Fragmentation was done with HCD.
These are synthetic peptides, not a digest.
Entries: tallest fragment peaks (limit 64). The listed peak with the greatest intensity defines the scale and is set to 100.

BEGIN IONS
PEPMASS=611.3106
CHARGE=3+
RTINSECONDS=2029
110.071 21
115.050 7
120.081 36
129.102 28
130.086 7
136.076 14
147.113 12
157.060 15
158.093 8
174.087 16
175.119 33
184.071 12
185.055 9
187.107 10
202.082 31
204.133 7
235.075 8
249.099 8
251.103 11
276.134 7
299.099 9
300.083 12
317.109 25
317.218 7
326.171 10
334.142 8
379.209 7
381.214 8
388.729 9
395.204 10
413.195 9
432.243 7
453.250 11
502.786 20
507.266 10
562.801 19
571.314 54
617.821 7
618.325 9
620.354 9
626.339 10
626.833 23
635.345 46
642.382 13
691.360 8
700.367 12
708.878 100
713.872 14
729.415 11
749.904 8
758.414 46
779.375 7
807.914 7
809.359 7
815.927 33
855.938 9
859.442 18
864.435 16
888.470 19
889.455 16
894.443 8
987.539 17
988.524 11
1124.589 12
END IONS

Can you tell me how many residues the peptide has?
Residue count: 15.

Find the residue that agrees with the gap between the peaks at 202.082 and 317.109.
The interval measures 115.027 and matches aspartate (D), residue mass 115.027.

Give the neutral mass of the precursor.
The value is 1830.910 Da, the product of (m/z − 1.00728) and 3.

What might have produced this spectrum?
  NSDVFQHVERIQGFR	0.99

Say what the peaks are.
175.12: y1+, 379.21: y3+, 507.27: y4+, 620.35: y5+, 388.73: y6++, 453.25: y7++, 502.79: y8++, 571.31: y9++, 635.35: y10++, 708.88: y11++, 758.41: y12++, 815.93: y13++, 859.44: y14++, 202.08: b2+, 317.11: b3+, 158.09: y1-NH3+, 888.47: y7-NH3+, 987.54: y8-NH3+, 1124.59: y9-NH3+, 562.80: y9-NH3++, 626.34: y10-H2O++, 626.83: y10-NH3++, 700.37: y11-NH3++, 749.90: y12-NH3++, 184.07: b2-H2O+, 185.06: b2-NH3+, 299.10: b3-H2O+, 300.08: b3-NH3+, 174.09: a2+, 276.13: int. FQ, 413.20: int. FQH, 110.07: imm. H, 120.08: imm. F

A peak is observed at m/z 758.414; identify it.
At m/z 758.414: y12++, corresponding to the last 12 residues (VFQHVERIQGFR), charge 2+.

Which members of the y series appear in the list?
y1, y3, y4, y5, y6, y7, y8, y9, y10, y11, y12, y13 and y14.

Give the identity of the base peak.
The ion at m/z 708.878 is y11++, corresponding to the last 11 residues (FQHVERIQGFR), charge 2+.